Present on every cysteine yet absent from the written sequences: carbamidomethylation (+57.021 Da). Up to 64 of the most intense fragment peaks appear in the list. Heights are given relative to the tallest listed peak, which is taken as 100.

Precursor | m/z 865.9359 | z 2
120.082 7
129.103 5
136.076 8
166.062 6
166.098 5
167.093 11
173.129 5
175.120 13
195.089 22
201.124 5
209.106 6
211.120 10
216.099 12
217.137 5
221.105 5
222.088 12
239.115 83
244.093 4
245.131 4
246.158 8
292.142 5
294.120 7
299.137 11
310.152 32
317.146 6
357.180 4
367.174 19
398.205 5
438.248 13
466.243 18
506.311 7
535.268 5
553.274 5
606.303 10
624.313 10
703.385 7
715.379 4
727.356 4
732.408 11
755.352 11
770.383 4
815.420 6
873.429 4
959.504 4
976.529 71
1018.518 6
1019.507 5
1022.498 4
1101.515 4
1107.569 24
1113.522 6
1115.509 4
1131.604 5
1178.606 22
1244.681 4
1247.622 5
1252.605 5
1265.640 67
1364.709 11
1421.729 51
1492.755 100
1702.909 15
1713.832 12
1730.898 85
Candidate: THAGVSAMPFPELFAR
Estimated confidence: very high
Monoisotopic mass: 1729.8610 Da | Mass error: -2.2 ppm | Share of listed intensity explained: 68% | Cleavages seen: 12 of 15 | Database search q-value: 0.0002 | Stretches of unproven order: P9-F10, P11-E12, L13-F14
Peaks accounted for: 175.120 is y(1); 246.158 is y(2); 506.311 is y(4); 732.408 is y(6); 976.529 is y(8); 1107.569 is y(9); 1178.606 is y(10); 1265.640 is y(11); 1364.709 is y(12); 1421.729 is y(13); 1492.755 is y(14); 815.420 is y(15)(2+); 239.115 is b(2); 310.152 is b(3); 367.174 is b(4); 466.243 is b(5); 553.274 is b(6); 624.313 is b(7); 755.352 is b(8); 715.379 is y(6)-NH3; 959.504 is y(8)-NH3; 1247.622 is y(11)-H2O; 221.105 is b(2)-H2O; 292.142 is b(3)-H2O; 535.268 is b(6)-H2O; 606.303 is b(7)-H2O; 211.120 is a(2); 438.248 is a(5); 727.356 is a(8); 209.106 is int HA; 245.131 is int PF; 120.082 is immonium F

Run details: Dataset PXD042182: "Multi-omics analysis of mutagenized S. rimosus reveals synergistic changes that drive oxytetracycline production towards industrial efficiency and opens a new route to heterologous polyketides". The specimen is from Streptomyces rimosus subsp. rimosus. Conditions of this sample: material: cells. The digest was prepared with trypsin. Spectrometer: Q Exactive HF. Peaks come from MaxQuant's processed lists, in which most multiply charged fragments are given as 1+.